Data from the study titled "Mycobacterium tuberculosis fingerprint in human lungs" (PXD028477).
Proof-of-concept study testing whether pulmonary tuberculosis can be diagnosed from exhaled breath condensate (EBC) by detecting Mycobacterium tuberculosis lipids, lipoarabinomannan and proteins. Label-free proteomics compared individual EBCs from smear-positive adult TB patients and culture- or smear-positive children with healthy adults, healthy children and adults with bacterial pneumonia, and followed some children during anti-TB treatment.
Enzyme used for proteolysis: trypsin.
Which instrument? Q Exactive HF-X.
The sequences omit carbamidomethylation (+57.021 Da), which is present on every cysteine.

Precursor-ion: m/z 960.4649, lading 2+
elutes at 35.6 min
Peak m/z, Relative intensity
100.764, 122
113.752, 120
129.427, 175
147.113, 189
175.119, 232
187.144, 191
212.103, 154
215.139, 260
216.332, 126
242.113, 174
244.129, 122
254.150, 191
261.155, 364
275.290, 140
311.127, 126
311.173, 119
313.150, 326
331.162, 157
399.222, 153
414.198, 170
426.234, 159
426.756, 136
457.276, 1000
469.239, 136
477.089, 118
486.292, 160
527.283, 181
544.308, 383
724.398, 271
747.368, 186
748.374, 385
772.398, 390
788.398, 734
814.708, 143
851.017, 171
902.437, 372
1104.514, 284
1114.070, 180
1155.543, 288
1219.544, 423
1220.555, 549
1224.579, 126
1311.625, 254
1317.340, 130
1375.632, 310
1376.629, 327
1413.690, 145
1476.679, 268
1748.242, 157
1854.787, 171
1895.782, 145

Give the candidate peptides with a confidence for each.
#1 ITGTATGVDMANPM[+15.9949]SPVNK: 95%

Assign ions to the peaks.
ion	m/z
y1	147.113
a2	187.144
int NP	212.103
b2	215.139
y2-NH3	244.129
b3-H2O	254.150
y2	261.155
int PVN	311.173
int TGTA	331.162
b5-H2O	426.234
y4	457.276
b6-H2O	527.283
y5	544.308
y7-CH4SO	724.398
y7	788.398
y8	902.437
y10	1104.514
y11-CH4SO	1155.543
y11	1219.544
y11+i	1220.555
y13-CH4SO	1311.625
y13	1375.632
y13+i	1376.629
y14	1476.679

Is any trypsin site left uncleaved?
No, none.